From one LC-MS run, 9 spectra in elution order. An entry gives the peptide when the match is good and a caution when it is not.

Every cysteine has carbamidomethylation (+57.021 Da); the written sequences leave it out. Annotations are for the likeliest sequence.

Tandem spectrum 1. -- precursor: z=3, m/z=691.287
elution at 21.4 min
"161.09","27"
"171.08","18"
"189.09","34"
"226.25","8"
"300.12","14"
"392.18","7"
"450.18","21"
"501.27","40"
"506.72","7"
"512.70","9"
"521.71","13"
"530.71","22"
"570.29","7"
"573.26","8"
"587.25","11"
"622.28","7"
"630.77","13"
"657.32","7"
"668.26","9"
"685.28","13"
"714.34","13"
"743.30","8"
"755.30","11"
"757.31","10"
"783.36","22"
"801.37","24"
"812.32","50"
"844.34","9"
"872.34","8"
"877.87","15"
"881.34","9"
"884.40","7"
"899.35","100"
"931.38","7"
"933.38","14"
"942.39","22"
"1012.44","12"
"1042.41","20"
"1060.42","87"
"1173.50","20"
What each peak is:
- 161.09: a2
- 171.08: b2-H2O
- 189.09: b2
- 300.12: b3-H2O
- 450.18: y8++
- 501.27: y4
- 506.72: y9++
- 521.71: b11-H2O++
- 530.71: b11++
- 570.29: y5-H3PO4
- 587.25: b12++
- 630.77: b13++
- 657.32: y6-H3PO4
- 668.26: y5
- 685.28: p-H2O+++
- 714.34: y7-H3PO4
- 755.30: y6
- 757.31: b8
- 801.37: y8-H3PO4
- 812.32: y7
- 844.34: b9
- 877.87: y17++
- 881.34: y8-H2O
- 899.35: y8
- 931.38: b10
- 933.38: y18-H2O++
- 942.39: y18++
- 1012.44: y9
- 1042.41: b11-H2O
- 1060.42: b11
- 1173.50: b12
Peptide: STEGSSHASSEISGSS[Phospho]PQEK
Probability: 0.95
Backbone bonds with an ion: 11 of 19
Order not shown by the fragments: S1-T2, G4-A8, P17-K20

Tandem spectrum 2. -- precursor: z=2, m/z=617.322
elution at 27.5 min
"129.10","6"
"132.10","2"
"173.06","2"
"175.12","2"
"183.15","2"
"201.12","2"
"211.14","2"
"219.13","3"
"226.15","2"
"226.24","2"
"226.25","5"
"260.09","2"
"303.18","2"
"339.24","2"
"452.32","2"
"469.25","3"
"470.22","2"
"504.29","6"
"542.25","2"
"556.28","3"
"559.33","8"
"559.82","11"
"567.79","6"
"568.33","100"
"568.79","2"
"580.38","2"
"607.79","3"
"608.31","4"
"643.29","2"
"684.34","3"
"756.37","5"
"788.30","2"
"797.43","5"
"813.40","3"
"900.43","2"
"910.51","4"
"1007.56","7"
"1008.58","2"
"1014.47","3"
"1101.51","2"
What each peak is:
- 175.12: y1
- 183.15: internal-PI-CO
- 211.14: internal-PI
- 226.15: b2
- 303.18: y2
- 339.24: b3
- 452.32: b4
- 469.25: y4-H2O
- 504.29: y9-H3PO4++
- 556.28: y5-H3PO4
- 568.33: p-H3PO4++
- 580.38: b5
- 608.31: p-H2O++
- 684.34: y6-H3PO4
- 797.43: y7-H3PO4
- 910.51: y8-H3PO4
- 1007.56: y9-H3PO4
Peptide: KPILQS[Phospho]PSQR
Probability: 0.70
Not ruled out: KPILQSPS[Phospho]QR, 0.30
Localization is not certain.

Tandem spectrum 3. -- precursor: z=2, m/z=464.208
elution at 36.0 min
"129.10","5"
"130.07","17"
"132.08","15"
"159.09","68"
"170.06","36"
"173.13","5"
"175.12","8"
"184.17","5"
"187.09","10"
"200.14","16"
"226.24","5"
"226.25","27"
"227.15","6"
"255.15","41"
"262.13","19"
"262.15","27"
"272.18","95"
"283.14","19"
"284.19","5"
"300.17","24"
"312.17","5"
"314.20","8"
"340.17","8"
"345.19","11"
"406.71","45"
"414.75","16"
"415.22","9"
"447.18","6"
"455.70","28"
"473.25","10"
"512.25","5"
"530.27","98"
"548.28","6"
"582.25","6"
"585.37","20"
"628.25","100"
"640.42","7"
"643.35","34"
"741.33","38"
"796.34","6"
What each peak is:
- 159.09: W immonium
- 175.12: y1
- 262.15: y2
- 272.18: a2
- 300.17: b2
- 345.19: y3-H3PO4
- 415.22: p-H3PO4++
- 455.70: p-NH3++
- 473.25: y4-H3PO4
- 530.27: y5-H3PO4
- 628.25: y5
- 643.35: y6-H3PO4
- 741.33: y6
Peptide: WLGQT[Phospho]SR
Probability: 0.90
Not ruled out: WLGQTS[Phospho]R, 0.10
Localization is not certain.
Backbone bonds with an ion: 4 of 6
Order not shown by the fragments: G3-T5

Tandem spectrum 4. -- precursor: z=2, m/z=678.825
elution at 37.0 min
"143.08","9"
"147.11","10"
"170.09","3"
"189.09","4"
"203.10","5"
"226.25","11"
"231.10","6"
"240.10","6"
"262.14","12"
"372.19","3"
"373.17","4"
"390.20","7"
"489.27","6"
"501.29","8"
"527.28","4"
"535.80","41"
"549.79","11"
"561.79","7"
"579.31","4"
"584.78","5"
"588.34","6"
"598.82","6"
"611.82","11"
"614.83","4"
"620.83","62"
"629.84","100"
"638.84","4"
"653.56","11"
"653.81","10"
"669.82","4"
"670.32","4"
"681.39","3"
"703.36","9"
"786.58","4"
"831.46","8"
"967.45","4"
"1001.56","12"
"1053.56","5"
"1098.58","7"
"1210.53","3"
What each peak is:
- 147.11: y1
- 189.09: b2
- 262.14: y2
- 372.19: y3-H2O
- 373.17: y3-NH3
- 390.20: y3
- 489.27: y4
- 501.29: y9++
- 535.80: y10-H3PO4++
- 579.31: y11-H3PO4++
- 584.78: y10++
- 588.34: y5
- 629.84: p-H3PO4++
- 669.82: p-H2O++
- 670.32: p-H2O++ M+1
- 703.36: y6
- 831.46: y7
- 967.45: b9
- 1001.56: y9
- 1210.53: b11
Peptide: TSS[Phospho]GLKDVVQDK
Probability: 0.99
Backbone bonds with an ion: 9 of 11
Order not shown by the fragments: T1-S2, G4-L5

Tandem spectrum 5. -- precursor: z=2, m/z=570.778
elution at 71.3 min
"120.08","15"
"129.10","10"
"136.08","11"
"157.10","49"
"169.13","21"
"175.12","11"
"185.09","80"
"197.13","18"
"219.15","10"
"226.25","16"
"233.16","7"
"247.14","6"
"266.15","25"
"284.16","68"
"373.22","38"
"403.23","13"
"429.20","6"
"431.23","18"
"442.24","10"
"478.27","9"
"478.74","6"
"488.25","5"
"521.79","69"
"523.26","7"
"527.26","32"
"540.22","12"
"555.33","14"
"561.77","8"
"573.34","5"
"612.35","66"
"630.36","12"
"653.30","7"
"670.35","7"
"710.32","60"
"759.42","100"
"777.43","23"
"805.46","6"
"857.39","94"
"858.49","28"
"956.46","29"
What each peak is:
- 120.08: F immonium
- 157.10: a2
- 169.13: internal-PV-CO
- 175.12: y1
- 185.09: b2
- 197.13: internal-PV
- 219.15: internal-VF-CO
- 247.14: internal-VF
- 266.15: b3-H2O
- 284.16: b3
- 373.22: y3
- 403.23: a4
- 429.20: y7++
- 431.23: b4
- 442.24: y4-H3PO4
- 478.27: y9-H3PO4++
- 478.74: y8++
- 488.25: b5
- 521.79: p-H3PO4++
- 527.26: y9++
- 540.22: y4
- 555.33: y5-H3PO4
- 561.77: p-H2O++
- 612.35: y6-H3PO4
- 653.30: y5
- 670.35: b7-H3PO4
- 710.32: y6
- 759.42: y7-H3PO4
- 857.39: y7
- 858.49: y8-H3PO4
- 956.46: y8
Peptide: SPVFGLS[Phospho]PTR
Probability: 0.99
Backbone bonds with an ion: 8 of 9
Order not shown by the fragments: P8-T9

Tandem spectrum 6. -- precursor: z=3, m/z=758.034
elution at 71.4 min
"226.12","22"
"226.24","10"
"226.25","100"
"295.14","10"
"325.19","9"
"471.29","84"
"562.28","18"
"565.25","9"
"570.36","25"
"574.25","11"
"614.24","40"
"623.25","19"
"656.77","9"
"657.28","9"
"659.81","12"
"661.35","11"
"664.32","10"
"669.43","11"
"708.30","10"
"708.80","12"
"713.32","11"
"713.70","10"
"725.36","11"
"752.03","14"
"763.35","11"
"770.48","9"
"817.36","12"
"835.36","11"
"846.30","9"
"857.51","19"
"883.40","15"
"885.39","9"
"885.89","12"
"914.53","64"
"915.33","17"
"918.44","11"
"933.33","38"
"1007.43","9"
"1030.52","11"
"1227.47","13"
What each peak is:
- 226.12: internal-PQ
- 325.19: internal-PVQ
- 471.29: y4
- 570.36: y5
- 574.25: b11-H3PO4++
- 614.24: b11-H2O++
- 623.25: b11++
- 669.43: y6
- 708.30: b13++
- 708.80: b13++ M+1
- 752.03: p-H2O+++
- 770.48: y7
- 835.36: b8-H3PO4
- 846.30: b7
- 857.51: y8
- 914.53: y9
- 915.33: b8-H2O
- 933.33: b8
- 1227.47: b11-H2O
Peptide: S[Phospho]PHSVEESPQSLGSTVVPVQK
Probability: 0.55
Not ruled out: SPHS[Phospho]VEESPQSLGSTVVPVQK, 0.35
Localization is not certain.

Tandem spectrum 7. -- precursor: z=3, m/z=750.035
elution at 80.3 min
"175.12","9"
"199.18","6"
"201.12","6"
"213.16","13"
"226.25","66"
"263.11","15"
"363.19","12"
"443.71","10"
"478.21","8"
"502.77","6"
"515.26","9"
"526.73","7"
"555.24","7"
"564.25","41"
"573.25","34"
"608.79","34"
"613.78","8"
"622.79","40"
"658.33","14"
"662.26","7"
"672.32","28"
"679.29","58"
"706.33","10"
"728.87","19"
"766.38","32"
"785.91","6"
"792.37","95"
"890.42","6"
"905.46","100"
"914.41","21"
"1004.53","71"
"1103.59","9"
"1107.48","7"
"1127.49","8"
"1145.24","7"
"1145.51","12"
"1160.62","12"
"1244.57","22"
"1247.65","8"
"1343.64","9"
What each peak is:
- 201.12: internal-LS
- 213.16: internal-VL
- 363.19: y3
- 478.21: y4
- 502.77: y9++
- 564.25: b11-H2O++
- 573.25: b11++
- 613.78: b12-H2O++
- 622.79: b12++
- 662.26: y6-NH3
- 672.32: b13++
- 679.29: y6
- 728.87: b14++
- 792.37: y7
- 905.46: y8
- 914.41: b8
- 1004.53: y9
- 1103.59: y10
- 1127.49: b11-H2O
- 1145.51: b11
- 1160.62: y11
- 1244.57: b12
- 1247.65: y12
- 1343.64: b13
Peptide: LQTHS[Phospho]GPLSSGVVLINSDSEK
Probability: 0.70
Not ruled out: LQT[Phospho]HSGPLSSGVVLINSDSEK, 0.25
Localization is not certain.

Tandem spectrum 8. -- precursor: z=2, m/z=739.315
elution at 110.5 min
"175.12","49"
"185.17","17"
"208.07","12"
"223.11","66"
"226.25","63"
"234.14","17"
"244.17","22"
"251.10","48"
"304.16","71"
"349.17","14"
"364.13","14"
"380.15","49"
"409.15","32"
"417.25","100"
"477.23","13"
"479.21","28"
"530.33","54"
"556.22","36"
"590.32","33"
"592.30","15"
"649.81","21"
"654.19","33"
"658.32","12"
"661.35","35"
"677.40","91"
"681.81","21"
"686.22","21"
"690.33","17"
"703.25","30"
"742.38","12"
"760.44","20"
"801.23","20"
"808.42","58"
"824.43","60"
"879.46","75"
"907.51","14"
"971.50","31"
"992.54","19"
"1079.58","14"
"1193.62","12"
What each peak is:
- 175.12: y1
- 208.07: b2-H2O
- 304.16: y2
- 409.15: b4-H3PO4
- 417.25: y3
- 530.33: y4
- 556.22: b5-H3PO4
- 654.19: b5
- 677.40: y5
- 690.33: p-H3PO4++
- 703.25: b6-H3PO4
- 760.44: y6-CH4SO
- 801.23: b6
- 824.43: y6
- 907.51: y7-CH4SO
- 971.50: y7
Peptide: [Gln->pyro-Glu]-QNS[Phospho]NFM[Oxidation]FLLER
Probability: 0.99
Backbone bonds with an ion: 7 of 10
Order not shown by the fragments: Q1-N4

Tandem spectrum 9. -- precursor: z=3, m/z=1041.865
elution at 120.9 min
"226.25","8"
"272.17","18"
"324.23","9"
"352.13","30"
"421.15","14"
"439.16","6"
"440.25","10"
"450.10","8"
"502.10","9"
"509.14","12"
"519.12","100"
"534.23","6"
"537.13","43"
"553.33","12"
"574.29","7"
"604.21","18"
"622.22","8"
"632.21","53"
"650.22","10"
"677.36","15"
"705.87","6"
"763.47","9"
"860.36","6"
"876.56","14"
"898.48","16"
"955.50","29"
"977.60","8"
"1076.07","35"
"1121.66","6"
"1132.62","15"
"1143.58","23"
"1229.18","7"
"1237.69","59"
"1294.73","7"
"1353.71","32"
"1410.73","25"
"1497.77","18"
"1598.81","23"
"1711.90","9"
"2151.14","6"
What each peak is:
- 272.17: y2
- 324.23: internal-IPI
- 352.13: b4-H3PO4
- 439.16: b5-H3PO4
- 440.25: internal-PATGL
- 450.10: b4
- 509.14: a5
- 519.12: b5-H2O
- 537.13: b5
- 553.33: internal-PATGLI
- 574.29: y6
- 622.22: a6
- 632.21: b6-H2O
- 650.22: b6
- 677.36: y14++
- 705.87: y15++
- 860.36: b8
- 898.48: y9
- 955.50: y10
- 1076.07: y23++
- 1132.62: y24++
- 1143.58: y12
- 1229.18: y26-NH3++
- 1237.69: y26++
- 1353.71: y14
- 1410.73: y15
- 1497.77: y16
- 1598.81: y17
- 1711.90: y18
- 2151.14: y23
Peptide: [Gln->pyro-Glu]-QNS[Phospho]GSIPILPATGLITSGPITSGPLNSSGAPR
Probability: 0.90
Backbone bonds with an ion: 15 of 31
Order not shown by the fragments: Q1-G4, P7-I8, P10-L14, P19-I20, T21-S22, P24-N26, S27-A30, P31-R32

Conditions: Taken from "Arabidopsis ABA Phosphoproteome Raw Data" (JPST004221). Biological source: Arabidopsis thaliana. Conditions of this sample: strain: Col-0; genotype: wild type; material: shoot; treatment: abscisic acid (ABA); dose: 50 µM; time: 90 min; extract: phosphopeptide enrichment (HAMMOC). Digestion: trypsin. Spectra from Q Exactive, fragmentation method HCD.